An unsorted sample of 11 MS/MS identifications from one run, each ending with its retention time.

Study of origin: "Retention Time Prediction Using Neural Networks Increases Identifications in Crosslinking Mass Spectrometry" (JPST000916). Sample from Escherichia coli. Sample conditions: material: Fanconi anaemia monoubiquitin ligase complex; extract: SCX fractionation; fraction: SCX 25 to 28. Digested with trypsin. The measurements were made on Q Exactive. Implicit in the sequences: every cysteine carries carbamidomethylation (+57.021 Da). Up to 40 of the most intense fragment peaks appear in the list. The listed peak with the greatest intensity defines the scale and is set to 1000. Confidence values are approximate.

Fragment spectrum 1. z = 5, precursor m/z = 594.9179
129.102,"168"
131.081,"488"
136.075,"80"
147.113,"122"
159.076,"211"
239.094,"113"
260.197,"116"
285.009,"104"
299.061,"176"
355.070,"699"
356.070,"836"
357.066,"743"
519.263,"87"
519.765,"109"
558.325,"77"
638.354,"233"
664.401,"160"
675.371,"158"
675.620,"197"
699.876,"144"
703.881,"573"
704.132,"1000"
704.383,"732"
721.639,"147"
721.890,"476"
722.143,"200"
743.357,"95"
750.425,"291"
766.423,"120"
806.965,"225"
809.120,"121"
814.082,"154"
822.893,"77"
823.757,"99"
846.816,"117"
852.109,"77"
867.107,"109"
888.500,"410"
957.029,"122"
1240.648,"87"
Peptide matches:
* SANCLKAEAIHYIGDLVQRTEVELLK (confident, 99%)
Assignments: 129.102 y1-H2O, 131.081 a2, 136.075 imm. Y, 147.113 y1, 159.076 b2, 260.197 y2, 558.325 y9++, 638.354 y16+++, 664.401 y11++, 750.425 y13++, 766.423 y20+++, 806.965 y14++, 809.120 y21+++, 823.757 b22+++, 846.816 y22+++, 888.500 y15++, 957.029 y16++
Elution time: 68.9 minutes

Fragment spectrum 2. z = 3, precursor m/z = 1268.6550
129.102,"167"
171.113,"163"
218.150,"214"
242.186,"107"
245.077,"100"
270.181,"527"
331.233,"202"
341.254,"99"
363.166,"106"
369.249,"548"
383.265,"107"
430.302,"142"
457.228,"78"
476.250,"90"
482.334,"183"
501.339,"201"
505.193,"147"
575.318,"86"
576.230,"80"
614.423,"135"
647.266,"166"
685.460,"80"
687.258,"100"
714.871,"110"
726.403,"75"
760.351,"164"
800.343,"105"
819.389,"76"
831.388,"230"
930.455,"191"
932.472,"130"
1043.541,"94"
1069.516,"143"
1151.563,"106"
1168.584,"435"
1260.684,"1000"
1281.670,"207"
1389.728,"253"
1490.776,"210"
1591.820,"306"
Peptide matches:
* AVVVIDENDNVIFSQLVDEITTEPDYEAALAVLKA (confident, 99%)
Assignments: 171.113 b2, 218.150 y2, 242.186 a3, 245.077 internal DE, 270.181 b3, 331.233 y3, 341.254 a4, 363.166 internal FSQ, 369.249 b4, 430.302 y4, 457.228 internal VIDE, 476.250 internal IFSQ, 482.334 b5, 501.339 y5, 505.193 internal EPDY, 576.230 internal PDYEA, 614.423 y6, 647.266 internal PDYEAA, 685.460 y7, 726.403 b7, 1069.516 b10, 1151.563 b11-NH3, 1168.584 b11, 1260.684 y12, 1281.670 b12, 1389.728 y13, 1490.776 y14, 1591.820 y15
Elution time: 99.4 minutes

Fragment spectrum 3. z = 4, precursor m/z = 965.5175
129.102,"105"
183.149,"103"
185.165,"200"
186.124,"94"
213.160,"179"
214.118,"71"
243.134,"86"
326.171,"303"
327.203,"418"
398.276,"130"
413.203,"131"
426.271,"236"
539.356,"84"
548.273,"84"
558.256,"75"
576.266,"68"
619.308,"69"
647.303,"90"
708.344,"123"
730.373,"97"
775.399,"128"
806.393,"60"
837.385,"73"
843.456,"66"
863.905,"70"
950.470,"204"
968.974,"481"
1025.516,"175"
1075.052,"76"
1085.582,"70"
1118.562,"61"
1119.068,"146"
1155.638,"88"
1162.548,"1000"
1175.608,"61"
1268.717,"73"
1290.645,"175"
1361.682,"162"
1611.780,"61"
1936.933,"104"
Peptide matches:
* VINVINGKTDTLLEISVLPLDSYAKPDIEANYQGR (confident, 99%)
Assignments: 185.165 a2, 186.124 internal GK, 213.160 b2, 214.118 internal NV, 243.134 internal LE, 326.171 internal PLD, 327.203 b3, 398.276 a4, 413.203 internal PLDS, 426.271 b4, 539.356 b5, 576.266 internal PLDSY, 647.303 internal PLDSYA, 708.344 y6, 806.393 y14++, 837.385 y7, 863.905 y15++, 950.470 y8, 968.974 y17++, 1025.516 y18++, 1075.052 y19++, 1118.562 y20++, 1119.068 y20++ 13C, 1155.638 b11, 1162.548 y10, 1268.717 b12, 1290.645 y11, 1361.682 y12, 1611.780 y14, 1936.933 y17
Elution time: 66.3 minutes

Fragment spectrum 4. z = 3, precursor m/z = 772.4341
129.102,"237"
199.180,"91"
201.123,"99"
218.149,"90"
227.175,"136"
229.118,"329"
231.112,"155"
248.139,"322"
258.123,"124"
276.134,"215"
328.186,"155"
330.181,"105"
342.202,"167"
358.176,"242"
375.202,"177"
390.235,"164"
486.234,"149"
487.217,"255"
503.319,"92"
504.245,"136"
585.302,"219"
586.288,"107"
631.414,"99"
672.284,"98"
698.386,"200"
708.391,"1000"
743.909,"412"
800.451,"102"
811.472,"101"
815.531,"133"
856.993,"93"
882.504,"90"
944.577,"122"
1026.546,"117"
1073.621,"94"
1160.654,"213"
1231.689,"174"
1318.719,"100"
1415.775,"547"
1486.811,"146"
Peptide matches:
* QFVEVIIAPSASEEALKITAAK (confident, 99%)
Assignments: 129.102 y1-H2O, 199.180 internal II-CO, 201.123 y2-NH3, 218.149 y2, 227.175 internal II, 229.118 internal VE, 248.139 a2, 258.123 b2-H2O, 276.134 b2, 328.186 internal VEV, 342.202 internal EVI, 358.176 b3-NH3, 375.202 b3, 390.235 y4, 486.234 b4-H2O, 487.217 b4-NH3, 503.319 y5, 504.245 b4, 585.302 b5-H2O, 586.288 b5-NH3, 631.414 y6, 698.386 b6-H2O, 708.391 y14++, 743.909 y15++, 800.451 y16++, 811.472 b7-H2O, 815.531 y8, 856.993 y17++, 882.504 b8-H2O, 944.577 y9, 1073.621 y10, 1160.654 y11, 1231.689 y12, 1318.719 y13, 1415.775 y14, 1486.811 y15
Elution time: 55.5 minutes

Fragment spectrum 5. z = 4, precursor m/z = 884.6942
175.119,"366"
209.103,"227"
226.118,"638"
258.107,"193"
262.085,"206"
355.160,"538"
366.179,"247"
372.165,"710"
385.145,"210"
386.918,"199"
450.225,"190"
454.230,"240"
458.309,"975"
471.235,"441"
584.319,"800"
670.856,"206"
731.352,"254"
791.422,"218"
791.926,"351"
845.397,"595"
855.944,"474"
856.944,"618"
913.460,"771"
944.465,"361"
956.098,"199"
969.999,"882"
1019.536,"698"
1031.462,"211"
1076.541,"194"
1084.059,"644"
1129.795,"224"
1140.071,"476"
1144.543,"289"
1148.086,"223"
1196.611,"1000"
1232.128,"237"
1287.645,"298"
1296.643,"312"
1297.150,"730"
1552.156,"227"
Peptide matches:
* AHYVLM[+15.9949]NVEAPQEVIDELETTFRFNDAVIR (confident, 99%)
Assignments: 175.119 y1, 209.103 b2, 226.118 internal PQ, 258.107 internal QE, 262.085 internal M[+15.9949]N, 355.160 internal PQE, 366.179 b6++, 372.165 b3, 454.230 internal PQEV, 458.309 y4, 471.235 b4, 584.319 b5, 731.352 b6, 791.422 y13++, 791.926 y13++ 13C, 845.397 b7, 944.465 b8, 969.999 y16++, 1019.536 y17++, 1084.059 y18++, 1144.543 b10, 1148.086 y19++, 1196.611 y20++, 1232.128 y21++, 1287.645 y22-H2O++, 1296.643 y22++, 1297.150 y22++ 13C
Elution time: 75.5 minutes

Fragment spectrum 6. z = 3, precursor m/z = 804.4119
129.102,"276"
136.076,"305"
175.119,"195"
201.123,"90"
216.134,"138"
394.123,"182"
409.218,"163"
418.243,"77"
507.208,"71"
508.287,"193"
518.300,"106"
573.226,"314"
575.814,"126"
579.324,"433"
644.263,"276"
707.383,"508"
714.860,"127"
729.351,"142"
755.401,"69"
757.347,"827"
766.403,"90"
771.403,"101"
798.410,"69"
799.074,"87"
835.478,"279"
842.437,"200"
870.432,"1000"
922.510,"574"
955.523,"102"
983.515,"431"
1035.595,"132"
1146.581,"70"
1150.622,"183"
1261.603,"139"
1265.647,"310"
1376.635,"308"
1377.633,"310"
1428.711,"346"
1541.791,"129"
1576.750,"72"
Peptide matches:
* DRGEDALIIYDDLSKQAVAYR (confident, 99%)
Assignments: 136.076 imm. Y, 175.119 y1, 201.123 internal LS, 216.134 internal SK, 394.123 internal YDD, 409.218 y3, 418.243 y7++, 507.208 internal IYDD, 508.287 y4, 518.300 y9++, 573.226 b5, 575.814 y10++, 579.324 y5, 644.263 b6, 707.383 y6, 714.860 y12++, 729.351 a7, 757.347 b7, 771.403 y13++, 798.410 parent-H2O+++, 835.478 y7, 842.437 a8, 870.432 b8, 922.510 y8, 955.523 a9, 983.515 b9, 1035.595 y9, 1146.581 b10, 1150.622 y10, 1261.603 b11, 1265.647 y11, 1376.635 b12, 1377.633 b12 13C, 1428.711 y12, 1541.791 y13, 1576.750 b14
Elution time: 55.5 minutes

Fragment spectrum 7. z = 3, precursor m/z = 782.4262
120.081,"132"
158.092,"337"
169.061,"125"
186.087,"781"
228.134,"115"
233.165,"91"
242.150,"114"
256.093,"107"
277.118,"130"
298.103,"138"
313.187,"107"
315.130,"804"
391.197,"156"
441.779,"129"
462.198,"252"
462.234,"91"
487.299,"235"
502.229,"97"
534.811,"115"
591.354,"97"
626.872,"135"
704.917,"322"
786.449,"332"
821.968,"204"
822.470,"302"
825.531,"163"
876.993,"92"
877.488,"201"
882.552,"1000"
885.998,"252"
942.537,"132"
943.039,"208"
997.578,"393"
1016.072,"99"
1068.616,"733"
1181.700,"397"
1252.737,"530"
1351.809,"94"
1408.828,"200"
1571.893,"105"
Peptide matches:
* NAEFLQAYGVAIADGPLKGLAAR (confident, 99%)
Assignments: 120.081 imm. F, 158.092 a2, 169.061 b2-NH3, 186.087 b2, 228.134 internal GVA, 242.150 internal LQ, 277.118 internal EF, 298.103 b3-NH3, 313.187 internal LQA, 315.130 b3, 391.197 internal AYGV, 441.779 y9++, 462.198 b4, 487.299 y5, 534.811 y11++, 591.354 y12++, 626.872 y13++, 704.917 y15++, 786.449 y16++, 821.968 y17++, 822.470 y17++ 13C, 825.531 y8, 876.993 y18-H2O++, 877.488 y18-NH3++, 882.552 y9, 885.998 y18++, 942.537 y19++, 943.039 y19++ 13C, 997.578 y10, 1016.072 y20++, 1068.616 y11, 1181.700 y12, 1252.737 y13, 1351.809 y14, 1408.828 y15, 1571.893 y16
Elution time: 64.1 minutes

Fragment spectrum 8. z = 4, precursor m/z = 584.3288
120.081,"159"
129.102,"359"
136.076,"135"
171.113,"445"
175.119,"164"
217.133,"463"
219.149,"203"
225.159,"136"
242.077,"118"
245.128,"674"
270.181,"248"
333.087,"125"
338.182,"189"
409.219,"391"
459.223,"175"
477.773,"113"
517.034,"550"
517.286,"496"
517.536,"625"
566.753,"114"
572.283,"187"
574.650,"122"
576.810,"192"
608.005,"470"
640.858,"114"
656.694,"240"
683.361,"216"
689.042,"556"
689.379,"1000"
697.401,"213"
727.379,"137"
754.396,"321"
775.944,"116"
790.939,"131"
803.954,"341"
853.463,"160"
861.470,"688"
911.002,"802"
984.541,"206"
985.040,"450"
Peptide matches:
* IGVPFVDGGVIKAEVVAHGRGEK (confident, 99%)
Assignments: 120.081 imm. F, 129.102 y1-H2O, 171.113 b2, 217.133 internal PF-CO, 245.128 internal PF, 270.181 b3, 459.223 internal PFVD, 517.034 y20++++, 517.286 y20++++ 13C, 517.536 y20++++ 13C2, 574.650 y17+++, 576.810 y11++, 640.858 y12++, 656.694 y19+++, 683.361 y6, 689.042 y20+++, 689.379 y20+++ 13C, 697.401 y13++, 754.396 y7, 803.954 y16++, 853.463 y8, 861.470 y17++, 911.002 y18++, 984.541 y19++, 985.040 y19++ 13C
Elution time: 40.6 minutes

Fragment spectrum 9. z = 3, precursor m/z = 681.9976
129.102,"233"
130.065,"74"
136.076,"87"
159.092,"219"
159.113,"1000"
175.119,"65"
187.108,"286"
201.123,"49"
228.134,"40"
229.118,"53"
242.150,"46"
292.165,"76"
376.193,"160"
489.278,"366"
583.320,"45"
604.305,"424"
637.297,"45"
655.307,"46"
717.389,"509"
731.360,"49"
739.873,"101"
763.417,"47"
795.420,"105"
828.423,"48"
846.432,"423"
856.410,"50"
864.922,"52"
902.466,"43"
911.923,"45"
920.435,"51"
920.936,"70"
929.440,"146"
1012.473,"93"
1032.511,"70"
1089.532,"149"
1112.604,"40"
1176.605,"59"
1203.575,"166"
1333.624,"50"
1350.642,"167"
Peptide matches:
* SVESYKFNGWELDINSR (confident, 99%)
Assignments: 136.076 imm. Y, 159.092 imm. W, 159.113 a2, 175.119 y1, 187.108 b2, 201.123 internal VE-CO, 228.134 internal IN, 229.118 internal VE, 292.165 internal YK, 376.193 y3, 489.278 y4, 604.305 y5, 717.389 y6, 731.360 y12-NH3++, 739.873 y12++, 828.423 y7-H2O, 846.432 y7, 856.410 y14-NH3++, 864.922 y14++, 920.435 y15-H2O++, 920.936 y15-NH3++, 929.440 y15++, 1012.473 b9, 1032.511 y8, 1089.532 y9, 1203.575 y10, 1333.624 y11-NH3, 1350.642 y11
Elution time: 49.3 minutes

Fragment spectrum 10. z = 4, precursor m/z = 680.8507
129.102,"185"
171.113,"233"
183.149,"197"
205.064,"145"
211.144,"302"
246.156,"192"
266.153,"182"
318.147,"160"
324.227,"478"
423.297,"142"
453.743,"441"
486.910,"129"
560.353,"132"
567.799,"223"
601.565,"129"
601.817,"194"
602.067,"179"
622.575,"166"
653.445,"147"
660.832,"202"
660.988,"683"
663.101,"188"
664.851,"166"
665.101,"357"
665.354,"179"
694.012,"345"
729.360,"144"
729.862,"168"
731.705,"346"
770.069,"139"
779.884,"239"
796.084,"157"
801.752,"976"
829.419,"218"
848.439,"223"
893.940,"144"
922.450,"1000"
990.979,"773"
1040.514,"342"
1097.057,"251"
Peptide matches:
* IGM[+15.9949]PLLVHGEVTHADIDIFDREAR (confident, 99%)
Assignments: 171.113 b2, 183.149 internal PL-CO, 205.064 internal GM[+15.9949], 211.144 internal PL, 246.156 y2, 266.153 y4++, 318.147 b3, 324.227 internal PLL, 423.297 internal PLLV, 453.743 y7++, 560.353 internal PLLVH, 567.799 y9++, 601.565 y21++++, 601.817 y21++++ 13C, 602.067 y21++++ 13C2, 660.832 y11++, 660.988 y17+++, 664.851 parent-CH4SO++++, 665.101 parent-CH4SO++++ 13C, 665.354 parent-CH4SO++++ 13C2, 694.012 y18+++, 729.360 y12++, 729.862 y12++ 13C, 731.705 y19+++, 779.884 y13++, 801.752 y21+++, 829.419 y14++, 893.940 y15++, 922.450 y16++, 990.979 y17++, 1040.514 y18++, 1097.057 y19++
Elution time: 43.5 minutes

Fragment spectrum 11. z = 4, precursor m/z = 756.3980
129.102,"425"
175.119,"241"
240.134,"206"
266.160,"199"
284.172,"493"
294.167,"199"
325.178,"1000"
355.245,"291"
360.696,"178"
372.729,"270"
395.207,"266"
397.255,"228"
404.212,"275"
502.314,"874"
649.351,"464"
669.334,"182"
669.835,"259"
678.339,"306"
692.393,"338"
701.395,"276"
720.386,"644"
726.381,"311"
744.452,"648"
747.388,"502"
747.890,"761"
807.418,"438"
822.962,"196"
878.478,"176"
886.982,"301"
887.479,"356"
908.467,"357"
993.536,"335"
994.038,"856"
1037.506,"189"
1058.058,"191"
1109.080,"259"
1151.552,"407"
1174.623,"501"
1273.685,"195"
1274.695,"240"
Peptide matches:
* RVVFM[+15.9949]ASTEGGVEIEKVAEETPHLIHK (confident, 99%)
Assignments: 129.102 y1-H2O, 266.160 y2-H2O, 284.172 y2, 325.178 b5++, 355.245 b3, 360.696 b6++, 372.729 y6++, 395.207 b7-H2O++, 397.255 y3, 404.212 b7++, 502.314 b4, 649.351 b5, 692.393 y12-H2O++, 701.395 y12++, 720.386 b6, 744.452 y6, 807.418 b7, 886.982 y15++, 887.479 y15++ 13C, 908.467 b8, 993.536 y18++, 1037.506 b9, 1058.058 y19++, 1151.552 b11, 1174.623 y10, 1273.685 y11, 1274.695 y11 13C
Elution time: 41.2 minutes